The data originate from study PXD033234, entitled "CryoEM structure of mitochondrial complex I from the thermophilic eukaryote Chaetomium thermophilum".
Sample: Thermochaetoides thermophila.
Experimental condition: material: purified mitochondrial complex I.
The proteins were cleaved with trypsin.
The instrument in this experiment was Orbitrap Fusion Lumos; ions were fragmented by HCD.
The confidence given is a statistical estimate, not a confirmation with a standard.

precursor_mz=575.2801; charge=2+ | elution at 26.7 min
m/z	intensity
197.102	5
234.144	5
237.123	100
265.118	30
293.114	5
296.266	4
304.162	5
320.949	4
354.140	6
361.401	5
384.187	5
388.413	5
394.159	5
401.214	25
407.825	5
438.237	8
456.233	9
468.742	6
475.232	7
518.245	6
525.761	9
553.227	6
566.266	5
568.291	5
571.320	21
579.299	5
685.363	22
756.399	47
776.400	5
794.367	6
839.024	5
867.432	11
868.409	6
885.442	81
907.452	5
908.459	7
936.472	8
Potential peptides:
* TYEANGLPER (0.99)
Mods: none; Elemental formula: C49H76N14O18; Monoisotopic mass: 1148.5462 Da; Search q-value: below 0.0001; Protein match: Thioredoxin-like fold domain-containing protein (CTHT_0051560, G0SDF1); Protein positions: 32-41; Species: Chaetomium thermophilum; Residues the ladder does not order: T1-Y2, G6-L7, E9-R10
Peak labels:
a2: 237.12
y8: 885.44
y7: 756.40
b2: 265.12
y3: 401.21
y6: 685.36
y5: 571.32
y8-H2O: 867.43
y8-NH3: 868.41
y2: 304.16
b3: 394.16
y3-NH3: 384.19
YE internal: 293.11